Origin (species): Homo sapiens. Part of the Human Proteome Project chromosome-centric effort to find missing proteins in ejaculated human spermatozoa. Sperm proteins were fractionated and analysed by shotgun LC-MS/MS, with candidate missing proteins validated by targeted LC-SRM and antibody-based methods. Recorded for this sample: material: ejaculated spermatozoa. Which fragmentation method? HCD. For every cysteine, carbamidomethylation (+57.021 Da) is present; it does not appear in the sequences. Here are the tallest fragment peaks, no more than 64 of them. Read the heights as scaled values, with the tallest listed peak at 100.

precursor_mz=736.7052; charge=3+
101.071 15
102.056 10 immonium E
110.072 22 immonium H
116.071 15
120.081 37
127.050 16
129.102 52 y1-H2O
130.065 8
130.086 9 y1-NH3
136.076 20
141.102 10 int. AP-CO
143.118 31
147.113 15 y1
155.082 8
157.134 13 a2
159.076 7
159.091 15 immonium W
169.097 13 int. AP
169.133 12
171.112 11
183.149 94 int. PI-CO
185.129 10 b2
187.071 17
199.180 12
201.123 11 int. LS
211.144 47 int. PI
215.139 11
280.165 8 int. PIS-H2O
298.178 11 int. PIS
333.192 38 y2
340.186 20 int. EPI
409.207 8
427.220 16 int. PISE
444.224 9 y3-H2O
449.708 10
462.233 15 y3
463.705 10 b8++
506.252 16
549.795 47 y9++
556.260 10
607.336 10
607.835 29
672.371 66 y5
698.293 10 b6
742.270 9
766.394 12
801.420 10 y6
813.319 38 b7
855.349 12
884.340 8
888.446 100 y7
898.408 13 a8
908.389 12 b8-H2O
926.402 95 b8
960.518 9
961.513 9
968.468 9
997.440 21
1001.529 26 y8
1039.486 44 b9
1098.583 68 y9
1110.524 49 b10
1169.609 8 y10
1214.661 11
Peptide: ALSCHEDLLAPISEPIEWK (prob. 0.99)
Chemical formula: C99H154N24O31S
Theoretical neutral mass: 2207.0933 Da
Precursor mass error: +0.2 ppm
Bond coverage: 13 of 18
Protein: Glutamine-dependent NAD(+) synthetase (NADSYN1, Q6IA69)
Protein positions: 306-324
Protein's organism: Homo sapiens
Neutral mass: 2207.094 Da